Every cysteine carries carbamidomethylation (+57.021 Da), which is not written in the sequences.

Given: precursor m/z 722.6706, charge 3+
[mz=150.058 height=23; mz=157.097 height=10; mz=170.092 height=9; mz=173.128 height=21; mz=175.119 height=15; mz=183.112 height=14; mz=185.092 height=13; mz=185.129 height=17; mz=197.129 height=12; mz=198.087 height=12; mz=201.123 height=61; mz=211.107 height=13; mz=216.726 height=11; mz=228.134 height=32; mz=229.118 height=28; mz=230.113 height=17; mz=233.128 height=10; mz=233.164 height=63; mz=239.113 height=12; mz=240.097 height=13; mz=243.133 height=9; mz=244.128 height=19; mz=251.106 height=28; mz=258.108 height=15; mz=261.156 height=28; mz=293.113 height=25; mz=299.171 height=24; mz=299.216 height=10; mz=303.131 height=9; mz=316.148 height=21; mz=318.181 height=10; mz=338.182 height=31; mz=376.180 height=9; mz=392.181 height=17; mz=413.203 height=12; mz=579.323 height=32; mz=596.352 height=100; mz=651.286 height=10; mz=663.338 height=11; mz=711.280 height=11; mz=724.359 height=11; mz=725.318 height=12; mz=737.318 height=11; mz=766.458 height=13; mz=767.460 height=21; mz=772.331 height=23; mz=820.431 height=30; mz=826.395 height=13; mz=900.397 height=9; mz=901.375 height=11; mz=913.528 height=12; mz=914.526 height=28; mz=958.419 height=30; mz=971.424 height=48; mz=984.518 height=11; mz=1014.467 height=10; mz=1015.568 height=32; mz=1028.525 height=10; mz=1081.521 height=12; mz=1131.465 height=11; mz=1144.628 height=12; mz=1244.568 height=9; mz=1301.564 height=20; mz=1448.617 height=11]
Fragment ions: 376.180: y3 +DNK | 737.318: y6 +MTE | 971.424: y8 +PH | 1131.465: y9 +C | 1301.564: y11 +GL | 651.286: y11^2 | 1448.617: y12 +F | 261.156: b2 +FI | 244.128: y2-17 | 233.164: a2
Top hit: FIQESIFGLCPHMTEDNK
Estimated confidence: 0.90
PTMs: only the fixed ones
Mass error: -1.0 ppm
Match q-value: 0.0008
Protein: Protein disulfide-isomerase A3 (Pdia3, P11598)
Protein positions: 235-252

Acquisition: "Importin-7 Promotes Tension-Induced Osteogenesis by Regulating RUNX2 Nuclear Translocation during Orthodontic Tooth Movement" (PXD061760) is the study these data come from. Sample species: Rattus norvegicus. BMSCs after 24 h cyclic tensile strain lysed in IP buffer; immunoprecipitation with anti-IPO7 or IgG on Protein A/G magnetic beads; LC-MS/MS on Q Exactive with HCD fragmentation. Sample details: material: bone marrow mesenchymal stem cells (lysate); pull-down: IgG control; extract: immunoprecipitate. enzyme=trypsin. Instrument of acquisition: Q Exactive. Multiply charged fragments may be listed at their singly charged m/z, since the data were charge-deconvoluted.